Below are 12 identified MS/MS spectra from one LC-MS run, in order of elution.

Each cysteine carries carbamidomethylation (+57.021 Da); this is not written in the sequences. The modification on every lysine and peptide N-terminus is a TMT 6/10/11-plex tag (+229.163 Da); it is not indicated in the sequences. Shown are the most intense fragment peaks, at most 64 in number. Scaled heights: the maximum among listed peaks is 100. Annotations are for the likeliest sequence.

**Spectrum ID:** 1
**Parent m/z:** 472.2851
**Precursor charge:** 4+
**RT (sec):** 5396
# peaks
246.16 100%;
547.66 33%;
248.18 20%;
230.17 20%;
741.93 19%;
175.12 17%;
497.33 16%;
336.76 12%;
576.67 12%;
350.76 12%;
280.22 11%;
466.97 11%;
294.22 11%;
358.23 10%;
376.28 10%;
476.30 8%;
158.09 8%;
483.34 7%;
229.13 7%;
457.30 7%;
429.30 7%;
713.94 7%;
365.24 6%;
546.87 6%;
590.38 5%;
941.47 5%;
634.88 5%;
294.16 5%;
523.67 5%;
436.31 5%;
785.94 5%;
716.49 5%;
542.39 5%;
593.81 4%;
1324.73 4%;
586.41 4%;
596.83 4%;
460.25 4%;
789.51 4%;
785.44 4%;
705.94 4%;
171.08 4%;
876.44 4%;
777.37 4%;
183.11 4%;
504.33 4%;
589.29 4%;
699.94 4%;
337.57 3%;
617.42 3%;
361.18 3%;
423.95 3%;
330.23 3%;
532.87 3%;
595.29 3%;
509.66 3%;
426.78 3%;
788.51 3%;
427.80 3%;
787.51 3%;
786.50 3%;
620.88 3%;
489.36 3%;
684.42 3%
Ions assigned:
y_1 175.12
y_2 246.16
y_3 361.18
y_4 460.25
y_5 589.29
y_7 777.37
y_8 876.44
y_11(2+) 593.81
b_1(2+) 294.22
b_2(2+) 350.76
b_4(2+) 427.80
b_5(3+) 337.57
b_9(2+) 713.94
b_9(3+) 476.30
b_11(3+) 547.66
y_1-NH3 158.09
y_2-NH3 229.13
b_5-NH3(2+) 497.33
b_6-NH3(2+) 546.87
b_7-NH3(2+) 590.38
whole tag 230.17
Candidates, best first: {"KIPGRVSTEVDAR": "99%"}
Mods: only the fixed ones | Theoretical neutral mass: 1885.1151 Da | Residues the ladder does not order: P3-G4, S7-T8

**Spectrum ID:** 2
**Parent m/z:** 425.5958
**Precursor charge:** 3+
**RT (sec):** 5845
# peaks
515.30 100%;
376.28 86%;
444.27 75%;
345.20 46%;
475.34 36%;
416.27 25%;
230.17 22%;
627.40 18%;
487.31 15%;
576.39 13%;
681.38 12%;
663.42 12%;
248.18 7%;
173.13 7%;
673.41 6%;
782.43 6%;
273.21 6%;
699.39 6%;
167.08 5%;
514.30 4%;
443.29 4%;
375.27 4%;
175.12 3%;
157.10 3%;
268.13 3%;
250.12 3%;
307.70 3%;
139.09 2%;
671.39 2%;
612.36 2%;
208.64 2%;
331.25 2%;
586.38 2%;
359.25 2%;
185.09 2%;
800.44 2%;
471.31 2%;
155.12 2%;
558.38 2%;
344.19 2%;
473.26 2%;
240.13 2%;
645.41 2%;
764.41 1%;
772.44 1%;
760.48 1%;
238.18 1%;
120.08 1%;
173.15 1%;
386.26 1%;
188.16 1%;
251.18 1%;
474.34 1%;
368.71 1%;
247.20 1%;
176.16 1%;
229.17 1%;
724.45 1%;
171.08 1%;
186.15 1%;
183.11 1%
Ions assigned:
y_1 376.28
y_2 475.34
y_2(2+) 238.18
y_3 576.39
y_4 663.42
y_5 760.48
b_1 345.20
b_2 444.27
b_3 515.30
b_4 612.36
b_5 699.39
b_6 800.44
y_1-NH3 359.25
y_3-H2O 558.38
y_4-H2O 645.41
b_5-H2O 681.38
b_6-H2O 782.43
a_2 416.27
a_3 487.31
a_5 671.39
a_6 772.44
internal-PS-CO 157.10
internal-PS-H2O 167.08
internal-PS 185.09
whole tag 230.17
Candidates, best first: {"DVAPSTVK": "99%"}
Mods: only the fixed ones | Theoretical neutral mass: 1273.7647 Da | Residues the ladder does not order: none

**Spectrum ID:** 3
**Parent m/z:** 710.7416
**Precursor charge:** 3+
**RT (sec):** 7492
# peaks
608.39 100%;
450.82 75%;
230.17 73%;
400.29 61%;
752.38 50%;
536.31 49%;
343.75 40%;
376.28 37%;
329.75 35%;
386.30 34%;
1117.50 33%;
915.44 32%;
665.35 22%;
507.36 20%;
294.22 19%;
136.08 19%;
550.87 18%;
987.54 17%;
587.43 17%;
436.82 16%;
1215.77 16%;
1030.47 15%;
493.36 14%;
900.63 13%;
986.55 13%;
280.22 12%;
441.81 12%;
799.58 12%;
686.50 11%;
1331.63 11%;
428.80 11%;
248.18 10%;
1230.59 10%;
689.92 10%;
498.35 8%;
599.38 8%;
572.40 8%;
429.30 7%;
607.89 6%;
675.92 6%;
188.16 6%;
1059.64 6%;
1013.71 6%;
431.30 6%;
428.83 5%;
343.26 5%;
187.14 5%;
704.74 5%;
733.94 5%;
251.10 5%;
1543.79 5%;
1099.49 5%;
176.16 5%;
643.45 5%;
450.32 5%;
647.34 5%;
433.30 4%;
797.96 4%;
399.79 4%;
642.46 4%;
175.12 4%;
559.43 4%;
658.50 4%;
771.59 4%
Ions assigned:
y_1 376.28
y_2 536.31
y_3 665.35
y_4 752.38
y_5 915.44
y_6 1030.47
y_7 1117.50
y_8 1230.59
y_9 1331.63
y_11 1543.79
b_1 587.43
b_1(2+) 294.22
b_2 686.50
b_2(2+) 343.75
b_3 799.58
b_3(2+) 400.29
b_4 900.63
b_4(2+) 450.82
b_5 1013.71
b_5(2+) 507.36
b_6(2+) 550.87
b_7 1215.77
b_7(2+) 608.39
b_8(2+) 689.92
b_10(2+) 797.96
y_3-H2O 647.34
y_7-H2O 1099.49
b_4-H2O(2+) 441.81
b_5-H2O(2+) 498.35
b_7-H2O(2+) 599.38
a_1 559.43
a_2 658.50
a_3 771.59
precursor-H2O(3+) 704.74
internal-YS 251.10
immonium Y 136.08
whole tag 230.17
Candidates, best first: {"KVITISDYSECK": "99%"}
Mods: only the fixed ones | Theoretical neutral mass: 2129.2011 Da | Residues the ladder does not order: none

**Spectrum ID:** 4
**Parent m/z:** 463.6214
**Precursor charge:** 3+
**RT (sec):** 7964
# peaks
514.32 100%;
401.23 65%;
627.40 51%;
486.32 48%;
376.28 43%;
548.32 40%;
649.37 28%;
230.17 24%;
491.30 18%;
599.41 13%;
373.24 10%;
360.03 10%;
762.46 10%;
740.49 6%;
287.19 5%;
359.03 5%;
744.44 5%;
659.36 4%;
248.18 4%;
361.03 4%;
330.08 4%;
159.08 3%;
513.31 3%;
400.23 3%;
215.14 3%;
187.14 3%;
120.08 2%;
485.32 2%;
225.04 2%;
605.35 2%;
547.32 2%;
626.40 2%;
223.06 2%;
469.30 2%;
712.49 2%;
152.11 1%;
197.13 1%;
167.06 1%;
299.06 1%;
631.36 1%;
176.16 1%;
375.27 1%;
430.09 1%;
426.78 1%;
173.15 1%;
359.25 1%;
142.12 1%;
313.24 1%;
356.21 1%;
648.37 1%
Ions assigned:
y_1 376.28
y_2 491.30
y_3 548.32
y_4 649.37
y_5 762.46
b_1 287.19
b_2 401.23
b_3 514.32
b_4 627.40
b_5 740.49
y_1-NH3 359.25
y_4-H2O 631.36
y_5-H2O 744.44
a_2 373.24
a_3 486.32
a_4 599.41
a_5 712.49
internal-TG 159.08
internal-LT-CO 187.14
internal-LT-H2O 197.13
internal-LT 215.14
whole tag 230.17
Candidates, best first: {"GNLLLTGDK": "99%"}
Mods: only the fixed ones | Theoretical neutral mass: 1387.8441 Da | Residues the ladder does not order: none

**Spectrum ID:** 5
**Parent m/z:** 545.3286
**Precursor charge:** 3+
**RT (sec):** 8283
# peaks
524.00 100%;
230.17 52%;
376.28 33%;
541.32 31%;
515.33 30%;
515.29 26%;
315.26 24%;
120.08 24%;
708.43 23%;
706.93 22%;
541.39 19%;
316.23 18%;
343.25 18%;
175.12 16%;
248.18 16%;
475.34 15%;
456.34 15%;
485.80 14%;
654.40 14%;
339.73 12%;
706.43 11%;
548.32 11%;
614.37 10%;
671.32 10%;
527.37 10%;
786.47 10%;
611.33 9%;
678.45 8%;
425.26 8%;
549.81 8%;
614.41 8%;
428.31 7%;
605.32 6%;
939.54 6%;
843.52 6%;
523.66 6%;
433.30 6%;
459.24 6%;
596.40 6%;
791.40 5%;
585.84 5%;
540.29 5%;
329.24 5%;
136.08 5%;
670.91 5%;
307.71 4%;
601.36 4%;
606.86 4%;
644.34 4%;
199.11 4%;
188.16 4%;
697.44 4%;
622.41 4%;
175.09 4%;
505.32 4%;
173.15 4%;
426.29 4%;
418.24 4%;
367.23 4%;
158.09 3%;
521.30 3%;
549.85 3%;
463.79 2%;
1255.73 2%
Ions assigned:
y_1 376.28
y_2 475.34
y_3(2+) 316.23
y_7(2+) 515.33
b_1 343.25
b_3 605.32
y_3-NH3(2+) 307.71
y_5-NH3 786.47
b_2-CH4SO 426.29
b_3-CH4SO 541.32
b_4-CH4SO 654.40
b_7-CH4SO 939.54
a_1 315.26
precursor-CH4SO(3+) 524.00
whole tag 230.17
Candidates, best first: {"IM[+15.9949]DLLGDRVK": "98%"}
Mods: oxidation on M2 | Theoretical neutral mass: 1632.9639 Da | Residues the ladder does not order: M2-D3, L4-D7

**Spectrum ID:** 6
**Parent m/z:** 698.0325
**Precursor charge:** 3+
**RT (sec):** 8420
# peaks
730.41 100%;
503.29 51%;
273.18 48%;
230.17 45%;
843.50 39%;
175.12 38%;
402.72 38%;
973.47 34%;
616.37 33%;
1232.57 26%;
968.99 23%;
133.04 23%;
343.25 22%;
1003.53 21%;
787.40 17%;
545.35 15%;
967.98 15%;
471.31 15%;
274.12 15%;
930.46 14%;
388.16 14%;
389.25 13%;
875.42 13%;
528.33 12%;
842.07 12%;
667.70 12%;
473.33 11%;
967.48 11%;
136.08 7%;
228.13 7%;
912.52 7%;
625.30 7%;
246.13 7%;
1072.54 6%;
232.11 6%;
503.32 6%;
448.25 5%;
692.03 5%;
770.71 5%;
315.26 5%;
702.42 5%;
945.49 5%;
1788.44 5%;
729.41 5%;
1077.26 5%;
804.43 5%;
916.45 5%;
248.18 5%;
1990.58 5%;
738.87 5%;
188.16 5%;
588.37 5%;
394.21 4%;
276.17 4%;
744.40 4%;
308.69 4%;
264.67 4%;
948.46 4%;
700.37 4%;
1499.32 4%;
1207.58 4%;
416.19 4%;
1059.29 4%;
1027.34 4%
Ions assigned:
y_1 175.12
y_2 276.17
y_3 389.25
y_4 545.35
y_4(2+) 273.18
y_7 804.43
y_7(2+) 402.72
y_11(2+) 625.30
y_13(2+) 738.87
y_15(2+) 875.42
b_1 343.25
b_2 503.29
b_3 616.37
b_4 730.41
b_5 843.50
b_6 1003.53
y_4-NH3 528.33
y_4-NH3(2+) 264.67
y_6-NH3 700.37
y_7-NH3 787.40
y_7-NH3(2+) 394.21
y_8-NH3 916.45
y_9-NH3 973.47
y_10-NH3 1072.54
y_11-NH3 1232.57
a_1 315.26
a_3 588.37
a_4 702.42
precursor-H2O(3+) 692.03
internal-LN 228.13
internal-CL-CO 246.13
internal-CL 274.12
internal-CLN 388.16
internal-SGDR 416.19
immonium C(cam) 133.04
whole tag 230.17
Candidates, best first: {"LCLNICVGESGDRLTR": "99%"}
Mods: only the fixed ones | Theoretical neutral mass: 2091.0768 Da | Residues the ladder does not order: V7-E9, S10-D12

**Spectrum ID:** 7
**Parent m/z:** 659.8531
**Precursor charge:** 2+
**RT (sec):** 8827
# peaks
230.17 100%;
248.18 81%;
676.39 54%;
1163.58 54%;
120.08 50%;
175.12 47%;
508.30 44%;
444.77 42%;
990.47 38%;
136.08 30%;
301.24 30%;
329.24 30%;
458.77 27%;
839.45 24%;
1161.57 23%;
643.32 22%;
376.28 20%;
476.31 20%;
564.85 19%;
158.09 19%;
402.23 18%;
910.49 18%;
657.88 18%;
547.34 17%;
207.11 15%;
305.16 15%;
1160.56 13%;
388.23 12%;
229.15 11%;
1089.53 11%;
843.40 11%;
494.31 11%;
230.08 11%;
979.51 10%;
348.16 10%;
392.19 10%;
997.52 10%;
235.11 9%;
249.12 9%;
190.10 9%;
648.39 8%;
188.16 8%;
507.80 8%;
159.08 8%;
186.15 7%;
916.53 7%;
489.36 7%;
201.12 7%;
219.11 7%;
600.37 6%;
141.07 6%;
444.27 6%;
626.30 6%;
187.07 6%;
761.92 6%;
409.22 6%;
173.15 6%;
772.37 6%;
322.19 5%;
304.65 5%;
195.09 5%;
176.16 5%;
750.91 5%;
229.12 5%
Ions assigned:
y_1 175.12
y_2 322.19
y_3 409.22
y_5 643.32
y_6 772.37
y_7 843.40
y_8 990.47
b_1 329.24
b_2 476.31
b_3 547.34
b_4 676.39
b_5 839.45
b_6 910.49
b_7 997.52
y_1-NH3 158.09
y_2-NH3 305.16
y_3-NH3 392.19
b_7-H2O 979.51
a_1 301.24
a_4 648.39
internal-AS-H2O 141.07
internal-AS 159.08
internal-YA-CO 207.11
internal-FA 219.11
internal-YA 235.11
internal-FAE 348.16
immonium F 120.08
immonium Y 136.08
whole tag 230.17
Candidates, best first: {"VFAEYASFR": "99%"}
Mods: only the fixed ones | Theoretical neutral mass: 1317.6920 Da | Residues the ladder does not order: none

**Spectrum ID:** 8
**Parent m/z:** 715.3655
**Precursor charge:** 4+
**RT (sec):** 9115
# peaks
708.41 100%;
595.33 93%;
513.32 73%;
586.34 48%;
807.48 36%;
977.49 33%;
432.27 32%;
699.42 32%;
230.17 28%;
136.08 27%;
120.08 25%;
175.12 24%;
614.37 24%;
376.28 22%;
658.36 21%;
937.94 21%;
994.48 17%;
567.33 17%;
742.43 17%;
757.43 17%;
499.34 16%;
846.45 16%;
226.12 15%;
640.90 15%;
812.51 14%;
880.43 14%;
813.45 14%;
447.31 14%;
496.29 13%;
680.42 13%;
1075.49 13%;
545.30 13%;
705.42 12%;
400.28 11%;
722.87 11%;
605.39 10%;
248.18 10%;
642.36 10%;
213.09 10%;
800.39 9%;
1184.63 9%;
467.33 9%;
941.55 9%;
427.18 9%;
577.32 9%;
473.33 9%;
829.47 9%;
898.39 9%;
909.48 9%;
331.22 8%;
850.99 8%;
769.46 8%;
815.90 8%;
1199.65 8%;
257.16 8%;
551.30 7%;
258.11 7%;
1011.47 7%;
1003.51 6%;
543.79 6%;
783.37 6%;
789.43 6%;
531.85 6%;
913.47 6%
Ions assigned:
y_1 175.12
y_4 513.32
y_4(2+) 257.16
y_5 642.36
y_6 789.43
y_7 846.45
y_8 977.49
b_1 331.22
b_2 432.27
b_3 595.33
b_4 708.41
b_5 807.48
y_4-NH3 496.29
y_9-NH3 1075.49
b_3-H2O 577.32
a_3 567.33
a_4 680.42
internal-PQ 226.12
immonium F 120.08
immonium Y 136.08
whole tag 230.17
Candidates, best first: {"TTYLVLDEADRM[+15.9949]LDMGFEPQIR": "98%"}
Mods: oxidation on M12 | Theoretical neutral mass: 2857.4193 Da | Residues the ladder does not order: L6-D14, P19-I21

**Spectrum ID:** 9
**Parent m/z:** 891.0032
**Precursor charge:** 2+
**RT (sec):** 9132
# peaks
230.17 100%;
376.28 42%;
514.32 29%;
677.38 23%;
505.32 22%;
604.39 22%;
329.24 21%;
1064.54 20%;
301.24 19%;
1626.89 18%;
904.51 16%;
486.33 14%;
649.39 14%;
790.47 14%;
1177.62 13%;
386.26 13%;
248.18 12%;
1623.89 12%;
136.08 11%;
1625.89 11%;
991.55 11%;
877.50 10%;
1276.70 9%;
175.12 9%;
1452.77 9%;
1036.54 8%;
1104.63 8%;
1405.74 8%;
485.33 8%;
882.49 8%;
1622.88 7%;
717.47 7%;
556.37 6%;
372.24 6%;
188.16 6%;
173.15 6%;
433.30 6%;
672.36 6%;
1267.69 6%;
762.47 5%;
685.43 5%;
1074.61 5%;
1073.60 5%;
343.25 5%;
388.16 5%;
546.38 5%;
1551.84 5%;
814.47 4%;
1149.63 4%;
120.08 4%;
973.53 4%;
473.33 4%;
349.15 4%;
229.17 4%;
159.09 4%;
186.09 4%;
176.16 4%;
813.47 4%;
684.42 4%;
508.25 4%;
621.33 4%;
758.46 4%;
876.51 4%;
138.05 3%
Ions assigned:
y_1 376.28
y_2 505.32
y_3 604.39
y_4 717.47
y_5 877.50
y_6 991.55
y_7 1104.63
y_8 1267.69
y_10 1452.77
b_1 329.24
b_2 386.26
b_3 514.32
b_4 677.38
b_5 790.47
b_6 904.51
b_7 1064.54
b_8 1177.62
b_9 1276.70
b_10 1405.74
y_6-H2O 973.53
a_1 301.24
a_3 486.33
a_4 649.39
a_5 762.47
a_6 876.51
a_7 1036.54
a_8 1149.63
precursor-NH3(2+) 882.49
internal-GQ 186.09
internal-GQY 349.15
internal-LNC 388.16
immonium Y 136.08
whole tag 230.17
Candidates, best first: {"VGQYLNCIVEK": "99%"}
Mods: only the fixed ones | Theoretical neutral mass: 1779.9959 Da | Residues the ladder does not order: none

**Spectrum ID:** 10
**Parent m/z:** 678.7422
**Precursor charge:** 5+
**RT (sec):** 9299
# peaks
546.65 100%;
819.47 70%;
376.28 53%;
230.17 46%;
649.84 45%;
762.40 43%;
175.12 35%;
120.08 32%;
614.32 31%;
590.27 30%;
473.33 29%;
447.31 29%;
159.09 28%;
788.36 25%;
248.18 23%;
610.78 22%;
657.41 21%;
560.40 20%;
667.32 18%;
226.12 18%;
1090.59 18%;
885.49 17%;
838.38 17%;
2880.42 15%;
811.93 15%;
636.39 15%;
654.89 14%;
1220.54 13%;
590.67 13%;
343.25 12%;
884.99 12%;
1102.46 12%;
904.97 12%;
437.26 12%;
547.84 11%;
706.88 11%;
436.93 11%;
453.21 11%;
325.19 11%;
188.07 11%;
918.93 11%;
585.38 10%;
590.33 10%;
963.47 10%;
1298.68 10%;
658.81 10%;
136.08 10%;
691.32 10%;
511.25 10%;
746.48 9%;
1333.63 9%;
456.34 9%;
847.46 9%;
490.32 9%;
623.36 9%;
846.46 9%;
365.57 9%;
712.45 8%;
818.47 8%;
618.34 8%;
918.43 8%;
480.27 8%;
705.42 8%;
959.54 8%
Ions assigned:
y_1 175.12
y_3 453.21
y_4 590.27
y_5 691.32
y_6 838.38
b_1 343.25
b_2 456.34
b_3 585.38
b_5 846.46
b_6 959.54
b_7 1090.59
b_8(2+) 614.32
b_9 1298.68
b_9(2+) 649.84
b_11(2+) 762.40
b_12(2+) 811.93
b_13(2+) 847.46
b_14(2+) 904.97
y_10-CH4SO 1220.54
y_11-CH4SO 1333.63
a_5 818.47
internal-PQV 325.19
internal-PQVAD 511.25
immonium F 120.08
immonium Y 136.08
whole tag 230.17
Candidates, best first: {"LLEM[+15.9949]NLMHAPQVADAILGNQM[+15.9949]FTHYDR": "90%"}
Mods: oxidation on M4 and oxidation on M21 | Theoretical neutral mass: 3388.6569 Da | Residues the ladder does not order: M4-N5, P10-Q11, A15-M21, Y25-D26

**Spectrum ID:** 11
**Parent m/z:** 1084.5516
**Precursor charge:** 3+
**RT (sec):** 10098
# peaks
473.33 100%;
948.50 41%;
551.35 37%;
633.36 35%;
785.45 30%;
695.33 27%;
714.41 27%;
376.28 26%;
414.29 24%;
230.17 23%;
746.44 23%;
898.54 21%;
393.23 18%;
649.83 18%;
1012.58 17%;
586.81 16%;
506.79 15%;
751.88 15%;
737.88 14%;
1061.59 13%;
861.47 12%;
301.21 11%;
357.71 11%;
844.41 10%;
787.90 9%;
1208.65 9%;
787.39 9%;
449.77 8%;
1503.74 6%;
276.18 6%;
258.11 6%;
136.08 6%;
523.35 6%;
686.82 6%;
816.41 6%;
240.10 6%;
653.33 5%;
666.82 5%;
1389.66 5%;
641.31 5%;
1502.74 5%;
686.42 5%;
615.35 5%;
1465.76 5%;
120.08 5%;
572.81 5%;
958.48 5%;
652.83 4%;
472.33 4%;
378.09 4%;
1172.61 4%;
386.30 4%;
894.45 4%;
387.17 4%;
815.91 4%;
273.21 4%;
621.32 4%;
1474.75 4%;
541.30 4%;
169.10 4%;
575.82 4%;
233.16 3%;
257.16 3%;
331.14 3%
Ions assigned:
y_1 376.28
y_2 473.33
y_3 633.36
y_4 746.44
y_5 861.47
y_6 948.50
y_7 1061.59
y_8 1208.65
y_10 1465.76
b_1 301.21
b_2 414.29
b_3 551.35
b_3(2+) 276.18
b_4 714.41
b_4(2+) 357.71
b_5 785.45
b_5(2+) 393.23
b_6 898.54
b_6(2+) 449.77
b_7 1012.58
b_7(2+) 506.79
b_8 1172.61
b_8(2+) 586.81
b_9(2+) 666.82
b_10 1389.66
b_10(2+) 695.33
b_11 1502.74
b_11(2+) 751.88
b_12(2+) 787.39
b_13(2+) 815.91
b_14(2+) 844.41
b_16(2+) 958.48
y_3-H2O 615.35
b_10-NH3(2+) 686.82
a_1 273.21
a_2 386.30
a_3 523.35
a_4 686.42
a_11 1474.75
internal-EQ-H2O 240.10
internal-EQ 258.11
internal-CGL 331.14
internal-CCG 378.09
immonium F 120.08
immonium Y 136.08
whole tag 230.17
b_12(2+)+i 787.90
b_13(2+)+i 816.41
b_11+i 1503.74
Candidates, best first: {"AIHYALNCCGLAGGVEQFISDICPK": "99%"}
Mods: only the fixed ones | Theoretical neutral mass: 3250.6343 Da | Residues the ladder does not order: none

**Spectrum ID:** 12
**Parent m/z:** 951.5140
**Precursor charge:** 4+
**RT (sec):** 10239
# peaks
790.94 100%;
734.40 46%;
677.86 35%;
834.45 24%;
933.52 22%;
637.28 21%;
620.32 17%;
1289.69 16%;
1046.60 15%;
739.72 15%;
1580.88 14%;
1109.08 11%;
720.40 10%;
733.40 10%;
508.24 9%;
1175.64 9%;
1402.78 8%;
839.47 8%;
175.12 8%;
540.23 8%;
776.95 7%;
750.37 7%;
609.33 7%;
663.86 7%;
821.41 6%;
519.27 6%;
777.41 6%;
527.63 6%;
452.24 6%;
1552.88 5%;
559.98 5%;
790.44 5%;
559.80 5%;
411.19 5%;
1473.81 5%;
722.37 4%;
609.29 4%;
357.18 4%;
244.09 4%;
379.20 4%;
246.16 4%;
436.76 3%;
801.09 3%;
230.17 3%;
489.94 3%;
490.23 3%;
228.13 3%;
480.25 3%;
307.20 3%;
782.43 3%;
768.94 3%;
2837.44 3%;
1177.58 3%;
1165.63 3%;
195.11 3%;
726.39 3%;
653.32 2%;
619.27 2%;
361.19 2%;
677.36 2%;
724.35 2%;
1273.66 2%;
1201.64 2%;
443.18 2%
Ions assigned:
y_1 175.12
y_2 246.16
y_4 519.27
y_5 620.32
y_6 733.40
y_7 834.45
y_8 933.52
y_9 1046.60
y_10 1175.64
y_11 1289.69
y_12 1402.78
y_13 1473.81
b_8(2+) 559.80
b_9(2+) 609.33
b_10(2+) 677.86
b_10(3+) 452.24
b_11(2+) 734.40
b_11(3+) 489.94
b_12 1580.88
b_12(2+) 790.94
b_12(3+) 527.63
b_13(2+) 839.47
b_13(3+) 559.98
b_18(2+) 1109.08
b_18(3+) 739.72
b_19(2+) 1165.63
b_19(3+) 777.41
b_20(3+) 801.09
b_12-NH3(2+) 782.43
a_12 1552.88
internal-PP 195.11
internal-LN 228.13
internal-NE 244.09
internal-LNE 357.18
internal-PPPS 379.20
internal-PPSE 411.19
internal-PSEE 443.18
internal-PPPSE 508.24
internal-PPSEE 540.23
internal-PPPSEE 637.28
internal-PPSEEL 653.32
whole tag 230.17
Candidates, best first: {"SGNTFRPEVHLLPPPSEELALNELVTLTCLAR": "99%"}
Mods: only the fixed ones | Theoretical neutral mass: 3802.0290 Da | Residues the ladder does not order: S1-E8, P14-E18, C29-L30

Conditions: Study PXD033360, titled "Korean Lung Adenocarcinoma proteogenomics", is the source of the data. Taxonomy: Homo sapiens. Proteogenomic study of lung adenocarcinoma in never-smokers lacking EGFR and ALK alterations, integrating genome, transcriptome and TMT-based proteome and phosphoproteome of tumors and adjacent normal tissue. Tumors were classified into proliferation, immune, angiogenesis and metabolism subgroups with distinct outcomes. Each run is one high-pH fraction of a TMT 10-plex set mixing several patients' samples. Experimental condition: material: lung tissue; clinical group: never-smoker lung adenocarcinoma without EGFR or ALK alteration; extract: tryptic peptides, high-pH reversed-phase fraction, global proteome; fraction: 10. Protein digestion was performed with trypsin. Fragmentation was carried out by HCD, with Q Exactive as the instrument.